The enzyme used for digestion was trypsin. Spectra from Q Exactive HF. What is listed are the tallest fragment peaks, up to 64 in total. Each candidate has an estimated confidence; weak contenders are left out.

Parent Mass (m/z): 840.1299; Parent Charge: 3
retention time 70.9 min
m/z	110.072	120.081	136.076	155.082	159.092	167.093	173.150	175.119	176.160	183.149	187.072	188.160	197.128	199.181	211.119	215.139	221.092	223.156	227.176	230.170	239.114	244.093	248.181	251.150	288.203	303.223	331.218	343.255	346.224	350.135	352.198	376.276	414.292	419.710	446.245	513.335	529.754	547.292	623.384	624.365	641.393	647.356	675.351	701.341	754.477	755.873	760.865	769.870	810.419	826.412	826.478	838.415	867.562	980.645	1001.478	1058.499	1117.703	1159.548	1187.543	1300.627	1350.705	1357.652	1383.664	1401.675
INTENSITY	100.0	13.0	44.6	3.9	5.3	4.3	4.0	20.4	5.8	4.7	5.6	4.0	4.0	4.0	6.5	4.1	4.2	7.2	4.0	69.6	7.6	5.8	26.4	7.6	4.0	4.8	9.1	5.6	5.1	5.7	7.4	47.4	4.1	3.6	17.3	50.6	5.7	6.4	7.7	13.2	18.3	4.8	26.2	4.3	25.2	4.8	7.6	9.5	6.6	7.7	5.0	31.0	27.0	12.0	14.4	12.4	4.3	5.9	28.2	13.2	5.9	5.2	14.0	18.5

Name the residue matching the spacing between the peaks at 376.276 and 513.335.
They sit 137.059 apart, and that matches histidine (H) (residue mass 137.059).

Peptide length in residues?
17 residues long.

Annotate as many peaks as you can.
376.276 y1 +K(+229.16), 513.335 y2 +H, 641.393 y3 +Q, 754.477 y4 +L, 867.562 y5 +L, 980.645 y6 +L, 1117.703 y7 +H, 331.218 b1 +(+229.16)-T, 446.245 b2 +D, 547.292 b3 +T, 675.351 b4 +Q, 838.415 b5 +Y, 1001.478 b6 +Y, 1058.499 b7 +G, 1187.543 b8 +E, 1300.627 b9 +L, 1401.675 b10 +T, 769.870 b11^2 +H, 826.412 b12^2 +L, 623.384 y3-18, 624.365 y3-17, 1383.664 b10-18, 760.865 b11-18^2, 303.223 a1, 647.356 a4, 810.419 a5, 1159.548 a8, 187.072 internal-GE, 197.128 internal-LT-18, 199.181 internal-LL-28, 211.119 internal-TH-28, 215.139 internal-LT, 221.092 internal-YG, 223.156 internal-HL-28, 227.176 internal-LL, 239.114 internal-TH, 251.150 internal-HL, 350.135 internal-YGE, 352.198 internal-LTH, 110.072 immonium H, 136.076 immonium Y, 230.170 cleaved tag

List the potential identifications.
1) (+229.16)-TDTQYYGELTHLLLQHK(+229.16), 99%

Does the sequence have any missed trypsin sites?
No site was missed.